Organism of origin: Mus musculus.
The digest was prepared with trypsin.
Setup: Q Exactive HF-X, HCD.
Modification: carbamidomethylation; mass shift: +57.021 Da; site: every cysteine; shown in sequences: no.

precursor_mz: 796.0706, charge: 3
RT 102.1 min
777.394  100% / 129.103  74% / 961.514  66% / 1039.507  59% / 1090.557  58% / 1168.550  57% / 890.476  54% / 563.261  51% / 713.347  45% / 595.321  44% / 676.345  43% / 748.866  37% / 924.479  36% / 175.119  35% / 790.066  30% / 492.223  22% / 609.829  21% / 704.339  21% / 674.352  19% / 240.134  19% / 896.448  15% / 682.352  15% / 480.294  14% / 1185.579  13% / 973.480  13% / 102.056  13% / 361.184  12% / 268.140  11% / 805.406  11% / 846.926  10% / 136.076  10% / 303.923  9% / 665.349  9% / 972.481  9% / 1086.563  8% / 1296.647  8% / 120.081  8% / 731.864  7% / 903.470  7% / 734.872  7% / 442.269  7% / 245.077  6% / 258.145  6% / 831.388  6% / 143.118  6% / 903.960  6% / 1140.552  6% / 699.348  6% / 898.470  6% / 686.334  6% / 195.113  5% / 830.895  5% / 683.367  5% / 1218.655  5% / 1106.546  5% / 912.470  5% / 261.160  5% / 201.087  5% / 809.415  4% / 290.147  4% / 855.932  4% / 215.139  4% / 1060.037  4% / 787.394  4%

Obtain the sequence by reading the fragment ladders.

The neutral mass of the precursor (m/z 796.0706, 3+) is 2385.190 Da.

y-ion ladder, read starting at the C-terminus, from H2O plus a proton (19.018):
y1 175.119: +156.101 = R
y2 290.147: +115.028 = D
y3 361.184: +71.037 = A
y4 492.223: +131.039 = M
y5 563.261: +71.038 = A
y6 676.345: +113.084 = L/I
y7 777.394: +101.049 = T
y8 890.476: +113.082 = L/I
y9 961.514: +71.038 = A
y10 1090.557: +129.043 = E
y11 1218.655: +128.098 = K
Last y -> MH+ (whole peptide): 1167.54 = a gap, left open

b-ion series, N-terminus onward, starting at 1.007 (a proton):
b 268.140: +267.133 = a gap, left open
b 480.294: +212.154 = a gap consistent with L/I + V
b 595.321: +115.027 = D
b 682.352: +87.031 = S
b 924.479: +242.127 = a gap consistent with E + L/I, or K + N
b 1039.507: +115.028 = D
b 1168.550: +129.043 = E
b 1296.647: +128.097 = K

Partial sequence: <gap 267.133><gap 212.154>DS<gap 242.127>DEKEALTLAMADR. Any L could be I.

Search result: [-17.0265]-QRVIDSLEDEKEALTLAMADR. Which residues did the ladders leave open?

Gap 267.133 -> [-17.0265]-QR (267.133)
Gap 212.154 -> VI (212.152)
Gap 242.127 -> LE (242.127)
Whole peptide: calculated 2385.185 Da, measured 2385.190.

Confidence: very strong, 99%
Peaks accounted for: immonium E = 102.06, y_1 = 175.12, internal EA = 201.09, internal LT = 215.14, internal EK-H2O = 240.13, internal ED = 245.08, internal EK = 258.15, b_2 = 268.14, y_2 = 290.15, y_3 = 361.18, internal KEAL = 442.27, b_4 = 480.29, y_4 = 492.22, y_5 = 563.26, b_5 = 595.32, y_11²⁺ = 609.83, y_12-H2O²⁺ = 665.35, y_12²⁺ = 674.35, y_6 = 676.35, b_6 = 682.35, b_12-H2O²⁺ = 704.34, b_12²⁺ = 713.35, y_13²⁺ = 731.86, b_13²⁺ = 748.87, y_7 = 777.39, precursor-H2O³⁺ = 790.07, b_14²⁺ = 805.41, b_15-H2O²⁺ = 846.93, b_15²⁺ = 855.93, y_8 = 890.48, y_16²⁺ = 896.45, b_16-H2O²⁺ = 903.47, b_16-NH3²⁺ = 903.96, b_16²⁺ = 912.47, b_8 = 924.48, y_9 = 961.51, b_9 = 1039.51, y_19²⁺ = 1060.04, y_10 = 1090.56, b_20²⁺ = 1106.55, a_10 = 1140.55, b_10 = 1168.55, y_11 = 1218.66, b_11 = 1296.65